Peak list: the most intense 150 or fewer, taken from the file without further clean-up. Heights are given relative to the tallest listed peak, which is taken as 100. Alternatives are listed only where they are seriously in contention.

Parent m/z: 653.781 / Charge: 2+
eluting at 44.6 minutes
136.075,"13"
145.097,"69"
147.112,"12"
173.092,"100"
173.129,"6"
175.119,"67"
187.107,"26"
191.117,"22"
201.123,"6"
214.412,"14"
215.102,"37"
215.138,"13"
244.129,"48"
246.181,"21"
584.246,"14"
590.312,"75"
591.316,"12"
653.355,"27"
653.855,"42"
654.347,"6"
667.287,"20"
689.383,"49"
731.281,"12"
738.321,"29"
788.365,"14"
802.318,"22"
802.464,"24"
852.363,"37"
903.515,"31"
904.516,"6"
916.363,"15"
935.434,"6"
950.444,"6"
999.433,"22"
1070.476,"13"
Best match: TAAFNAM(ox)FM(ox)DR
ID confidence: 0.99
Molecular formula: C55H83N15O18S2; Bonds covered: 7 of 10; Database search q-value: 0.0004
Assigned peaks: 145.097 (a2); 173.092 (b2); 175.119 (y1); 244.129 (b3); 584.246 (y4); 667.287 (y5-CH4SO); 731.281 (y5); 738.321 (y6-CH4SO); 802.318 (y6); 852.363 (b8-H2O); 916.363 (y7); 999.433 (y8-CH4SO); 1070.476 (y9-CH4SO)

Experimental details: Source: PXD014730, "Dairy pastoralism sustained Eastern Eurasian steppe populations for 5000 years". Experimental condition: organism: Homo sapiens (ancient); material: dental calculus; extract: demineralized, SP3 protein extraction. Digestion: trypsin. Acquisition instrument: Q Exactive.